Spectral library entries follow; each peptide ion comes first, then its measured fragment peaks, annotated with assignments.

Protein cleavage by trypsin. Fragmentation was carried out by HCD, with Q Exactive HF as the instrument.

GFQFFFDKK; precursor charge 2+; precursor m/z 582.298
159.09 ... 3
175.12 ... 2
177.10 ... 100 = a2
185.16 ... 2
194.12 ... 2
205.10 ... 34 = b2
221.13 ... 5
222.12 ... 7
226.12 ... 5
231.11 ... 5
242.15 ... 2
244.13 ... 10 = DK internal
248.14 ... 6 = FQ-CO internal
257.20 ... 8 = y2-H2O
258.18 ... 3 = y2-NH3
267.15 ... 5 = FF-CO internal
275.21 ... 52 = y2
276.13 ... 12 = FQ internal
295.14 ... 13 = FF internal
300.93 ... 4
301.16 ... 2
305.16 ... 3 = a3
317.56 ... 2
333.16 ... 28 = b3
372.22 ... 3 = y3-H2O
373.19 ... 3
390.23 ... 13 = y3
391.20 ... 5 = FDK internal
406.18 ... 6
410.17 ... 7 = FFD internal
423.20 ... 3 = FQF internal
435.20 ... 3
442.21 ... 2 = FFF internal
463.20 ... 2 = b4-NH3
471.25 ... 13 = y7-H2O²⁺
471.74 ... 20 = y7-NH3²⁺
478.00 ... 2
480.22 ... 7 = b4
480.26 ... 3 = y7²⁺
494.22 ... 2
519.29 ... 3 = y4-H2O
525.25 ... 2
537.30 ... 20 = y4
553.79 ... 4 = y8²⁺
557.24 ... 4 = FFFD internal
564.78 ... 3
574.29 ... 3
599.30 ... 2 = a5
610.26 ... 2 = b5-NH3
627.29 ... 3 = b5
663.35 ... 2
666.36 ... 2 = y5-H2O
667.29 ... 6
684.31 ... 2
684.37 ... 37 = y5
720.86 ... 5
795.38 ... 3
813.43 ... 3 = y6-H2O
831.44 ... 60 = y6
875.03 ... 2
924.46 ... 2
941.48 ... 6 = y7-H2O
942.47 ... 24 = y7-NH3
959.50 ... 21 = y7
Estimated confidence: very high

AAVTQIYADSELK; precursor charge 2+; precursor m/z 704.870
171.11 ... 3 = AV internal
173.13 ... 6 = VT-CO internal
175.12 ... 3
183.11 ... 8 = VT-H2O internal
195.08 ... 5
197.13 ... 19
201.12 ... 16 = VT internal
203.10 ... 8
213.09 ... 2
214.16 ... 3 = a3
217.08 ... 2 = SE internal
226.12 ... 3
230.11 ... 32 = TQ internal
242.15 ... 27 = b3
254.15 ... 3
260.20 ... 12 = y2
298.18 ... 4
300.93 ... 4
310.21 ... 3
311.17 ... 7 = VTQ-H2O internal
320.12 ... 4
325.19 ... 10 = b4-H2O
329.18 ... 6 = VTQ internal
330.16 ... 5 = SEL internal
342.21 ... 2
343.20 ... 26 = b4
350.14 ... 2 = YAD internal
354.18 ... 3
360.22 ... 2
367.20 ... 3
371.23 ... 2 = y3-H2O
372.19 ... 5
436.22 ... 2
442.27 ... 3 = VTQI internal
453.24 ... 8 = b5-H2O
471.26 ... 14 = b5
476.27 ... 18 = y4
485.27 ... 3
516.23 ... 3
524.77 ... 5 = y9-H2O²⁺
539.32 ... 4
545.26 ... 3
548.20 ... 3
566.21 ... 3
566.33 ... 6 = b6-H2O
575.78 ... 4 = y10-NH3²⁺
584.34 ... 6 = b6
591.30 ... 14 = y5
661.28 ... 8
662.34 ... 29 = y6
671.84 ... 2
679.29 ... 6
695.87 ... 3 = p-H2O²⁺
825.40 ... 100 = y7
914.42 ... 2
938.48 ... 79 = y8
977.51 ... 3
1048.53 ... 4 = y9-H2O
1049.52 ... 16 = y9-NH3
1066.54 ... 30 = y9
1150.57 ... 3 = y10-NH3
1167.45 ... 3
1167.59 ... 55 = y10
1266.66 ... 8 = y11
Estimated confidence: very high

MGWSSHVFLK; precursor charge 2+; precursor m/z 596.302
159.09 ... 100 = W immonium
161.07 ... 6 = a2
167.06 ... 14
171.15 ... 11
175.12 ... 10
189.07 ... 16 = b2
193.10 ... 7
199.14 ... 7
199.18 ... 6
213.55 ... 5
216.11 ... 10 = GW-CO internal
239.09 ... 17
241.09 ... 8
244.11 ... 13 = GW internal
260.20 ... 18 = y2
272.17 ... 10
285.01 ... 9
286.01 ... 9
287.01 ... 16
299.06 ... 17
300.93 ... 8
301.06 ... 11
305.02 ... 6
355.07 ... 28
356.07 ... 59
357.07 ... 57
359.03 ... 5
374.08 ... 5
375.08 ... 13
375.15 ... 15 = b3
407.27 ... 22 = y3
411.20 ... 7 = SSHV internal
418.99 ... 7
420.99 ... 6
462.18 ... 7 = b4
475.00 ... 14
493.01 ... 9
493.76 ... 14 = y8-NH3²⁺
502.27 ... 18 = y8²⁺
506.33 ... 13 = y4
518.29 ... 7
530.78 ... 28 = y9²⁺
558.27 ... 5
563.07 ... 7
616.38 ... 6
643.39 ... 13 = y5
654.30 ... 10
668.26 ... 6 = b6-H2O
671.35 ... 9
686.27 ... 7 = b6
724.37 ... 8
729.46 ... 8
730.42 ... 29 = y6
757.34 ... 5 = a7
785.34 ... 17 = b7
799.45 ... 5 = y7-H2O
808.35 ... 6
817.46 ... 71 = y7
879.39 ... 6
932.40 ... 13 = b8
1003.53 ... 14 = y8
1017.50 ... 5 = a9
1045.49 ... 9 = b9
1060.56 ... 46 = y9
Estimated confidence: very high

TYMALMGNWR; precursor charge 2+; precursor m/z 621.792
157.13 ... 2
159.09 ... 3 = W immonium
175.09 ... 6 = MA-CO internal
175.12 ... 6 = y1
185.16 ... 2
187.14 ... 2
192.10 ... 3
193.10 ... 3
195.09 ... 1
197.13 ... 2
199.18 ... 1
203.08 ... 7 = MA internal
215.14 ... 3
217.14 ... 1
219.11 ... 2
237.12 ... 100 = a2
247.11 ... 1 = b2-H2O
265.12 ... 57 = b2
267.12 ... 3 = YM-CO internal
268.17 ... 2
295.11 ... 3 = YM internal
300.94 ... 2
310.21 ... 2
316.17 ... 6 = MAL internal
344.17 ... 2 = y2-NH3
351.14 ... 2
361.20 ... 3 = y2
366.15 ... 3 = YMA internal
378.15 ... 3 = b3-H2O
388.70 ... 1 = y6²⁺
396.16 ... 15 = b3
399.21 ... 2
409.18 ... 2
411.26 ... 2
431.23 ... 1
439.20 ... 1 = a4
449.18 ... 5 = b4-H2O
458.21 ... 1 = y3-NH3
467.20 ... 8 = b4
475.24 ... 4 = y3
515.24 ... 1 = y4-NH3
524.34 ... 1
532.26 ... 38 = y4
552.28 ... 2 = a5
562.27 ... 2 = b5-H2O
580.28 ... 2 = b5
589.29 ... 3
646.28 ... 2 = y5-NH3
663.30 ... 51 = y5
702.38 ... 3
705.41 ... 2
759.36 ... 1 = y6-NH3
775.44 ... 1
776.39 ... 42 = y6
815.46 ... 2
830.39 ... 1 = y7-NH3
847.42 ... 59 = y7
888.52 ... 2
891.53 ... 1
916.51 ... 3
961.45 ... 1 = y8-NH3
978.46 ... 64 = y8
1029.59 ... 2
1142.53 ... 1
Estimated confidence: very high

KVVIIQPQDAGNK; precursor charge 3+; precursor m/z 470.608
158.09 ... 2
159.08 ... 2
181.10 ... 2
183.15 ... 5
185.16 ... 2 = VI-CO internal
197.16 ... 15
199.18 ... 3
200.18 ... 4 = a2
209.09 ... 6
212.14 ... 2
213.16 ... 5 = VI internal
226.12 ... 16 = QP internal
242.15 ... 7 = IQ internal
261.15 ... 3 = y2
277.21 ... 2 = b5²⁺
283.14 ... 3
309.23 ... 4 = b3-H2O
312.23 ... 4 = VVI internal
313.26 ... 2
318.18 ... 8 = y3
324.12 ... 2
326.24 ... 4 = VII internal
327.24 ... 11 = b3
341.15 ... 10 = PQD internal
355.23 ... 2 = IIQ internal
356.67 ... 7 = y7-NH3²⁺
358.14 ... 2 = DAGN internal
365.18 ... 36 = y7²⁺
389.21 ... 18 = y4
412.18 ... 7 = PQDA internal
412.33 ... 10 = a4
420.20 ... 5 = y8-H2O²⁺
422.31 ... 3 = b4-H2O
423.30 ... 2 = b4-NH3
438.27 ... 4
440.32 ... 64 = b4
448.24 ... 3
452.18 ... 4
454.30 ... 2 = VIIQ internal
454.34 ... 2
487.21 ... 2 = y5-NH3
504.24 ... 32 = y5
525.41 ... 15 = a5
553.41 ... 48 = b5
566.22 ... 3
568.38 ... 2
570.43 ... 10
583.25 ... 3 = PQDAGN internal
584.23 ... 4
601.26 ... 4
614.29 ... 3 = y6-H2O
615.27 ... 12 = y6-NH3
632.30 ... 10 = y6
653.47 ... 2 = a6
663.46 ... 3 = b6-H2O
664.44 ... 4 = b6-NH3
681.46 ... 12 = b6
694.31 ... 9
711.34 ... 6 = y7-H2O
712.33 ... 7 = y7-NH3
729.35 ... 100 = y7
778.52 ... 2 = b7
823.35 ... 2
840.38 ... 8 = y8-NH3
Estimated confidence: very high